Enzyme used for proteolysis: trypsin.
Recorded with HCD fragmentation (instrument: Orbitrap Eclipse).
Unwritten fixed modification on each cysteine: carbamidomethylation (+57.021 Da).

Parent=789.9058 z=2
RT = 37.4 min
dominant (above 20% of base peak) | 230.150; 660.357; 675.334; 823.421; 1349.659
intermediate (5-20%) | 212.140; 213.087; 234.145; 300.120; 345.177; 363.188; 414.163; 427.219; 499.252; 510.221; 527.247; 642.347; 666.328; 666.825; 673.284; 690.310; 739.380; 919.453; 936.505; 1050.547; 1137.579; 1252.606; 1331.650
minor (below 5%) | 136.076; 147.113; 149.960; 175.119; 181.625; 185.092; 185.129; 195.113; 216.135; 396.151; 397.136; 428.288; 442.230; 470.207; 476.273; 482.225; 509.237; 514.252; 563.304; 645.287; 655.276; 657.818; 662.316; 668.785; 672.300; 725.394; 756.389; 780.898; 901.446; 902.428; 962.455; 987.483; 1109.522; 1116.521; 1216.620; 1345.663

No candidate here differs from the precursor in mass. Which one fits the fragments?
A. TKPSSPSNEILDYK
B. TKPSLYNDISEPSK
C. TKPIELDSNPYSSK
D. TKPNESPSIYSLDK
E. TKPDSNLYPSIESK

Best fit: E

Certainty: 99%
Peak assignments: y1 147.113, y2 234.145, y3 363.188, y4 476.273, y5 563.304, y6 660.357, y7 823.421, y8 936.505, y9 1050.547, y10 1137.579, y11 1252.606, y12 1349.659, y12++ 675.334, y13++ 739.380, b2 230.150, b4 442.230, b7 756.389, b8 919.453, b11 1216.620, b12 1345.663, y2-H2O 216.135, y3-H2O 345.177, y6-H2O 642.347, y12-H2O 1331.650, y12-H2O++ 666.328, y12-NH3++ 666.825, b2-H2O 212.140, b8-H2O 901.446, b8-NH3 902.428, parent-H2O++ 780.898, internal-PS 185.092, internal-PD 213.087, internal-PDS 300.120, internal-PDSN 414.163, internal-PSIE 427.219, internal-PSIES 514.252, internal-PDSNL 527.247, internal-PDSNLY 690.310, imm Y 136.076